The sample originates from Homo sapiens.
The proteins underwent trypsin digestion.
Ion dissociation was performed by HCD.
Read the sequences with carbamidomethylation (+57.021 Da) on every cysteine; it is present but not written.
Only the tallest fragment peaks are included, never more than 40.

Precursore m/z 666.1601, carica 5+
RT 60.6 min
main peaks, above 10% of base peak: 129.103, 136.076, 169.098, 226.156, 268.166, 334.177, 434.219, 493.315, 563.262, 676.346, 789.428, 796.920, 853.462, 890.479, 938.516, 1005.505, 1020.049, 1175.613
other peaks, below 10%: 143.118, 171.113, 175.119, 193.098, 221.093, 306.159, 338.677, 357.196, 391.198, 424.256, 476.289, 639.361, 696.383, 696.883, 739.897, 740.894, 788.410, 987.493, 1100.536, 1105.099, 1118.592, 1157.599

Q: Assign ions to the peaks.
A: 175.119 (y1), 306.159 (y2), 434.219 (y3), 563.262 (y4), 676.346 (y5), 338.677 (y5++), 789.428 (y6), 890.479 (y7), 1005.505 (y8), 1118.592 (y9), 1175.613 (y10), 226.156 (b2), 493.315 (b5), 639.361 (b12++), 696.383 (b13++), 739.897 (b14++), 796.920 (b15++), 853.462 (b16++), 938.516 (b18++), 1020.049 (b19++), 1105.099 (b21++), 987.493 (y8-H2O), 1157.599 (y10-H2O), 476.289 (b5-NH3), 788.410 (b15-NH3++), 143.118 (int AV-CO), 169.098 (int PA), 171.113 (int AV), 193.098 (int GY-CO), 221.093 (int GY), 268.166 (int PAV), 334.177 (int LGY), 357.196 (int PMK), 391.198 (int GYIG), 136.076 (Imm-Y), 696.883 (b13++ M+1)

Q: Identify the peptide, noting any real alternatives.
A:
1. PKPAVPMKPMSINSNLLGYIGIDTIIEQMR (prob. 98%)

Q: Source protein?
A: Neuronal-specific septin-3 (SEPTIN3, Q9UH03), residues 23 to 52.

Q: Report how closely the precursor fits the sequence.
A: Referenced to the computed m/z of 666.1593, the error is +1.2 ppm.

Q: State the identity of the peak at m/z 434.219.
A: The ion at m/z 434.219 is y3, corresponding to the last 3 residues (QMR), charge 1+.

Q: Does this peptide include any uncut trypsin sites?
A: Count: 0.